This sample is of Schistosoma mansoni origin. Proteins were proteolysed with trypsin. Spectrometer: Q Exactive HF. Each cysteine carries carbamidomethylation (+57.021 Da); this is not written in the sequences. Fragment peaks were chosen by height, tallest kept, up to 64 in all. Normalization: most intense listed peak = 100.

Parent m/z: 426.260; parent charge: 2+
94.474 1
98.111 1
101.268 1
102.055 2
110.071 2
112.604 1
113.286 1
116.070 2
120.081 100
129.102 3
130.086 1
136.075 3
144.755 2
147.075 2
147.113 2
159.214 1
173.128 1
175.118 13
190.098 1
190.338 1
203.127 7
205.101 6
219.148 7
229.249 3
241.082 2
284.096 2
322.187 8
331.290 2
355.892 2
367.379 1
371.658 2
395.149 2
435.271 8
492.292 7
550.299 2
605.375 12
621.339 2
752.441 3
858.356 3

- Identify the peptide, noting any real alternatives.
  1) VFIGFLR, probability 95%

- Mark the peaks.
  120.08: Imm-F, 175.12: y1, 219.15: a2, 435.27: y3, 492.29: y4, 605.38: y5, 752.44: y6

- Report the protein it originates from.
  U6 snRNA-associated Sm-like protein LSm1 (LSM1, A0A3Q0KFD4), residues 31 to 37.

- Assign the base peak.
  m/z 120.081 is identified as Imm-F, representing the immonium ion of phenylalanine.

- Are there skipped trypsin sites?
  The peptide contains none.